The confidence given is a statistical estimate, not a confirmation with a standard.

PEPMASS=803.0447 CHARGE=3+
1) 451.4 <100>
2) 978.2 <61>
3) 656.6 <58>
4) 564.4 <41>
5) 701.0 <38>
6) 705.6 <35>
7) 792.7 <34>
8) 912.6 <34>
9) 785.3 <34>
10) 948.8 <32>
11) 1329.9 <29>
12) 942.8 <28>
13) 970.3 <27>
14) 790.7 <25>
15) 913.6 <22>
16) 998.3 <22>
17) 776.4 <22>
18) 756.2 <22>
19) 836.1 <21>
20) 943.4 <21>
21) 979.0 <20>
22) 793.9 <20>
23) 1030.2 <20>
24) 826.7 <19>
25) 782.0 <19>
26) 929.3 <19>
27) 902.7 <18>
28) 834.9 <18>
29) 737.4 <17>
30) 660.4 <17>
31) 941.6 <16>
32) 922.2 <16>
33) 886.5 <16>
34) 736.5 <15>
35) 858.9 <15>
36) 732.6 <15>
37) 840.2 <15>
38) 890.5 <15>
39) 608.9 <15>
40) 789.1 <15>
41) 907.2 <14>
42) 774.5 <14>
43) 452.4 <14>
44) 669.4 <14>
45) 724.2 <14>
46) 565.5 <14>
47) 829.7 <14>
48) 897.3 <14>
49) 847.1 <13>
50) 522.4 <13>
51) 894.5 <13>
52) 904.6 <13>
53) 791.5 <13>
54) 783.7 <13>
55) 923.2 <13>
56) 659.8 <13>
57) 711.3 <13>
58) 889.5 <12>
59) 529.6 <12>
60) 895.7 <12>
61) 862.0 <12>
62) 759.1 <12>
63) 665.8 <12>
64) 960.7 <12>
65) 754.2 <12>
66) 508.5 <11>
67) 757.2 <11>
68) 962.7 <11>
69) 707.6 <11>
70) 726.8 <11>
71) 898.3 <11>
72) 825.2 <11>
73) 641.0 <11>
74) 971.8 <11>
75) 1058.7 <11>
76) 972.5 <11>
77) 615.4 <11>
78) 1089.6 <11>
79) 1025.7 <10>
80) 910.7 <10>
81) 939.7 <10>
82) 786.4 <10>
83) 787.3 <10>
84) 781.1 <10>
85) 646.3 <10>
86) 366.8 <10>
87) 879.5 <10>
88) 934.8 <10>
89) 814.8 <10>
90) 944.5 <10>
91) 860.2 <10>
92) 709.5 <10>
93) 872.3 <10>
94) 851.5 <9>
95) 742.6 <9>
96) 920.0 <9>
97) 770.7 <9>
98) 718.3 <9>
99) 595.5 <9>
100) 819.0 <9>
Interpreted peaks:
- 451.4: y(1)
- 452.4: y(1) 13C
- 564.4: y(2)
- 565.5: y(2) 13C
- 641.0: b(11)^2
- 705.6: y(11)^2
- 756.2: y(12)^2
- 791.5: b(14)^2
- 826.7: y(4)
- 836.1: y(13)^2
- 897.3: b(6)
- 929.3: y(14)^2
- 939.7: y(5)
- 998.3: b(7)
Peptide matches:
* (ac)-STC(cam)C(cam)WC(cam)TPGGASTIDFLK(tmtpro) (0.99)
PTMs: acetylation on the N-terminus, carbamidomethylation on C3, carbamidomethylation on C4, carbamidomethylation on C6 and a TMTpro tag on K18; Chemical formula: C97[13C]7H160N24[15N]2O33S3; Mass error: +6.0 ppm; Matched intensity: 21%; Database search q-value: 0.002; From protein: Probable helicase senataxin (SETX, Q7Z333); Location: 2-19; Species: Homo sapiens; Residues whose order the peaks leave open: S1-C4, P8-A11, S12-T13, D15-F16

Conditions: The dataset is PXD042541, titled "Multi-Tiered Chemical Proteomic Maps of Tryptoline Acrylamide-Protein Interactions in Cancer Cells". The origin of the sample is Homo sapiens. The sample: strain: Ramos; material: cells. Enzyme: trypsin. MS2 fragmentation method: CID. Expect fragment mass errors of up to 0.5 m/z.